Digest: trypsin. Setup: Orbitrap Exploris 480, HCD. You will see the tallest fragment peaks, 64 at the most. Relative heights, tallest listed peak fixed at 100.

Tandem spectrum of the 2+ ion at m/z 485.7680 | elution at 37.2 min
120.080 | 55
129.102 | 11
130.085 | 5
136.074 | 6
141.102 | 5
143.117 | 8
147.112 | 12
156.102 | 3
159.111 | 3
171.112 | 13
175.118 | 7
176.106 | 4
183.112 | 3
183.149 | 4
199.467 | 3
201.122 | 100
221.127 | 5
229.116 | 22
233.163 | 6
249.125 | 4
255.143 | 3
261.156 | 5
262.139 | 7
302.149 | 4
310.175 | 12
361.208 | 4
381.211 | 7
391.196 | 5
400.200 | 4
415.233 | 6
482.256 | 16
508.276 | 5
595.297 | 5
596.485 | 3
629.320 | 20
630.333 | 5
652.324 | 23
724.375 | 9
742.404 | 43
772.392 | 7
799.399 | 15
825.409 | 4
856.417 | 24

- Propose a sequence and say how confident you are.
  DILFTAYK (confident, 99%)

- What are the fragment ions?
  {"imm F": 120.080, "y1-H2O": 129.102, "y1-NH3": 130.085, "imm Y": 136.074, "y1": 147.112, "a2": 201.122, "b2": 229.116, "int(LF-CO)": 233.163, "int(LF)": 261.156, "y2": 310.175, "y3": 381.211, "y4": 482.256, "y5": 629.320, "y6": 742.404}

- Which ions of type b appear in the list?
  b2.